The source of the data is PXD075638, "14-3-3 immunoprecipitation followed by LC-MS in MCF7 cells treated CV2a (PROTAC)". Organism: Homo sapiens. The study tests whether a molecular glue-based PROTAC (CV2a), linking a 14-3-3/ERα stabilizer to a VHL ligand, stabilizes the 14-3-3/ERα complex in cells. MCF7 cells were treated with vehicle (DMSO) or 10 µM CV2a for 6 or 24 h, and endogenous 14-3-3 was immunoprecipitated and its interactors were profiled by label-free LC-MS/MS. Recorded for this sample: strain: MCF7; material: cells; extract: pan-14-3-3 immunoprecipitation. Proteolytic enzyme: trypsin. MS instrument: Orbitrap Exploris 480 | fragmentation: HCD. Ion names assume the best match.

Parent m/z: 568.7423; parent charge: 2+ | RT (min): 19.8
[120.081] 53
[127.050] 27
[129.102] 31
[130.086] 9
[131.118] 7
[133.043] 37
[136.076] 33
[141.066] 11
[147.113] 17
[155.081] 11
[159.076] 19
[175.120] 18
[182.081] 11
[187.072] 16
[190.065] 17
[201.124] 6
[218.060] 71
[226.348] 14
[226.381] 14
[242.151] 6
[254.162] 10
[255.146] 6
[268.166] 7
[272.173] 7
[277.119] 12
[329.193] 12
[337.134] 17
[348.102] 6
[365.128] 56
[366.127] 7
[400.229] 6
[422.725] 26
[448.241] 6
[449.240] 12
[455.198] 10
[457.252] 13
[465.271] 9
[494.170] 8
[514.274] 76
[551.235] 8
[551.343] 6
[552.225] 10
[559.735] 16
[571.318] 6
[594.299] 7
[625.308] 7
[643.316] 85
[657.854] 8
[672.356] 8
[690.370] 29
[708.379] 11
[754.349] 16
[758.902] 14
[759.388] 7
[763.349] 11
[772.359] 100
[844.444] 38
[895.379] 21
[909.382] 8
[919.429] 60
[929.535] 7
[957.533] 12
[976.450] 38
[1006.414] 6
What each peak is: imm(F) 120.081, a1 133.043, GP internal 155.081, EG-CO internal 159.076, y1 175.120, EG internal 187.072, a2 190.065, b2 218.060, y2-H2O 254.162, y2-NH3 255.146, y2 272.173, FE internal 277.119, y3 329.193, a3 337.134, b3 365.128, y4 400.229, y5 457.252, b4 494.170, y6 514.274, precursor-H2O++ 559.735, y7-H2O 625.308, y7 643.316, y8-H2O 754.349, y8 772.359, y9 919.429, y10 976.450
Putative IDs: {"C[Carbamidomethyl]GFEEGGAGPR": 0.99}
Mods: carbamidomethylation on C1
Chemical formula: C46H69N15O17S
Calculated monoisotopic mass: 1135.4717 Da
Precursor error: -1.4 ppm
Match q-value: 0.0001
Source protein: GRB10-interacting GYF protein 1 (GIGYF1, O75420)
Position in protein: 177-187
Species: Homo sapiens
Neutral mass: 1135.470 Da
Order not shown by the fragments: none